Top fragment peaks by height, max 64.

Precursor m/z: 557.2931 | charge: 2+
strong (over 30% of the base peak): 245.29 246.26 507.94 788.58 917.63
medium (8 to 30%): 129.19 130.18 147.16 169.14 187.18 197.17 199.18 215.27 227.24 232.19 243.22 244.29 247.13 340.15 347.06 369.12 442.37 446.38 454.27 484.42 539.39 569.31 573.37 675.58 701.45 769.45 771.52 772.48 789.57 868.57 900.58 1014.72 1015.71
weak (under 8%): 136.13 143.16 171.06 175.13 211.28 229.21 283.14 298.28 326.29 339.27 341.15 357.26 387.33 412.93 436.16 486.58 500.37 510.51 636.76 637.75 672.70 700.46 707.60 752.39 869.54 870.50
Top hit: VPELNDAEVK
P(correct): 0.99
Chemical formula: C48H80N12O18 | Precursor mass error: +0.3 ppm | Intensity explained: 52% | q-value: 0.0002 | Protein match: Multifunctional fusion protein (secD, Q9RTE3) | Organism: Deinococcus radiodurans
Interpreted peaks: 129.19: y1-H2O; 147.16: y1; 169.14: a2; 197.17: b2; 229.21: y2-NH3; 246.26: y2; 298.28: a3; 326.29: b3; 357.26: y3-H2O; 446.38: y4; 507.94: y9++; 675.58: y6; 771.52: y7-NH3; 788.58: y7; 789.57: y7 M+1; 868.57: b8; 869.54: b8 M+1; 900.58: y8-NH3; 917.63: y8; 1014.72: y9; 1015.71: y9 M+1

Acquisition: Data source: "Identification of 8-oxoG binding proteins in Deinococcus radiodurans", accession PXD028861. The specimen is from Deinococcus radiodurans R1 = ATCC 13939 = DSM 20539. Recorded for this sample: strain: R1 (ATCC 13939); material: whole-cell lysate; genotype: wild type; treatment: 8-oxoG-modified RNA bait; medium: TGY; time: harvested at OD600 0.8; extract: RNA affinity pull-down eluate. The digestion used trypsin. Peptide fragmentation: HCD. Fragment tolerance: 0.5 m/z.